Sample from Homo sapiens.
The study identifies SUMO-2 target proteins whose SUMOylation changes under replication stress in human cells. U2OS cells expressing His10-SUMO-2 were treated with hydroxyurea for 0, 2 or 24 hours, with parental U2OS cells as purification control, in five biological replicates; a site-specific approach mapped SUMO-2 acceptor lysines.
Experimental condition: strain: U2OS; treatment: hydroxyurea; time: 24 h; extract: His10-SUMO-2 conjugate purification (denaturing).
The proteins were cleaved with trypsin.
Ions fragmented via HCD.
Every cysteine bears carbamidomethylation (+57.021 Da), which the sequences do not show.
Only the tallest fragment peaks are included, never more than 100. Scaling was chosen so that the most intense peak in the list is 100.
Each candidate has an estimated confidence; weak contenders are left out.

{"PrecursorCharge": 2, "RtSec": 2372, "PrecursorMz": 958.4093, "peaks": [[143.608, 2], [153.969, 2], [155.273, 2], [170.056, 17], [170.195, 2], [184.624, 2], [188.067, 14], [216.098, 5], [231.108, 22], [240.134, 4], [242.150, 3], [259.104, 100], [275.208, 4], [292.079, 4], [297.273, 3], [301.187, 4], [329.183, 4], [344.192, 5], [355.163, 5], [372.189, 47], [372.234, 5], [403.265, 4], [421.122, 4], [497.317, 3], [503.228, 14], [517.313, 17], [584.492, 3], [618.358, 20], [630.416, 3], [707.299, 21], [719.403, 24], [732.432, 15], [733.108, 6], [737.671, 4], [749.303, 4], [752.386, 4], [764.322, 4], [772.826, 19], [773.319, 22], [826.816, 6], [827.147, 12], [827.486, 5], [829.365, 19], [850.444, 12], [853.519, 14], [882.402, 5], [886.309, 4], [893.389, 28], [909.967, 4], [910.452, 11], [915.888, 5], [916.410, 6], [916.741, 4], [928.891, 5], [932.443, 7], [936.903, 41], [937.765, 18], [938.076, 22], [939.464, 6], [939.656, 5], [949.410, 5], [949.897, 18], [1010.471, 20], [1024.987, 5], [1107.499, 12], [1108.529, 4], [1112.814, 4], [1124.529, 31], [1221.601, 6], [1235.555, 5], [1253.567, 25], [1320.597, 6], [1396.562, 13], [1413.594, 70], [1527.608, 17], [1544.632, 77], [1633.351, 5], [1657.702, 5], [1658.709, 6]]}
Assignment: [Carbamyl]-SGAIMCENCMTTNQKK, firm, 99%
PTMs: carbamylation on the N-terminus
Chemical formula: C73H126N24O28S4
Calculated mass: 1914.8056 Da
Matched intensity: 69%
Protein match: Transcriptional repressor p66-alpha (GATAD2A, Q86YP4)
Species: Homo sapiens
Measured neutral mass: 1914.804 Da
Order not fixed by the main ion series: none
Assignments: 170.056 b(2)-H2O | 188.067 b(2) | 216.098 int. TN | 231.108 a(3) | 242.150 int. GAI | 259.104 b(3) | 275.208 y(2) | 292.079 int. MC | 344.192 a(4) | 372.189 b(4) | 403.265 y(3) | 421.122 int. MCE | 503.228 b(5) | 517.313 y(4) | 618.358 y(5) | 707.299 y(11)++ | 719.403 y(6) | 772.826 y(12)++ | 829.365 y(13)++ | 850.444 y(7) | 893.389 y(15)++ | 949.410 precursor-H2O++ | 949.897 precursor-NH3++ | 1010.471 y(8) | 1107.499 y(9)-NH3 | 1124.529 y(9) | 1235.555 y(10)-H2O | 1253.567 y(10) | 1396.562 y(11)-NH3 | 1413.594 y(11) | 1527.608 y(12)-NH3 | 1544.632 y(12) | 1657.702 y(13) | 1658.709 y(13) M+1